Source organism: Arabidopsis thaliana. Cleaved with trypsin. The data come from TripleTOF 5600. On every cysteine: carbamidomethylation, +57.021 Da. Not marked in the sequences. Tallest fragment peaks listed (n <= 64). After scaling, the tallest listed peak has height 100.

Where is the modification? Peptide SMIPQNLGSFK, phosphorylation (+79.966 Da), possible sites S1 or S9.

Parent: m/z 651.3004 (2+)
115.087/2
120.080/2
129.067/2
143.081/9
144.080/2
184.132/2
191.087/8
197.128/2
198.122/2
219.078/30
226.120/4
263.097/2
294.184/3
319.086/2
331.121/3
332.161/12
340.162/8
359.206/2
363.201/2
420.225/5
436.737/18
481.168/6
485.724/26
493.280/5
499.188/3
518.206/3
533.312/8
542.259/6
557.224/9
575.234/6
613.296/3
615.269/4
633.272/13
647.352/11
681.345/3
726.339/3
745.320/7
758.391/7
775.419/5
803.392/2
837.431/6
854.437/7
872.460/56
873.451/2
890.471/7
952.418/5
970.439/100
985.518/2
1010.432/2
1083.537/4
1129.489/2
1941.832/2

For b2 at 219.078, y8^2 at 485.724 and y8 at 970.439, S9 gives a match and placement on S1 gives none. The site turns out to be S9: SMIPQNLGS(ph)FK.

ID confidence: 99%
What each peak is: 294.184 y2, 518.206 y4, 745.320 y6, 970.439 y8, 485.724 y8^2, 1083.537 y9, 542.259 y9^2, 219.078 b2, 332.161 b3, 363.201 y3-H3PO4, 420.225 y4-H3PO4, 533.312 y5-H3PO4, 647.352 y6-H3PO4, 775.419 y7-H3PO4, 872.460 y8-H3PO4, 952.418 y8-H2O, 436.737 y8-H3PO4^2, 493.280 y9-H3PO4^2, 191.087 a2, 198.122 int. PQ-CO, 226.120 int. PQ, 340.162 int. PQN, 120.080 F immonium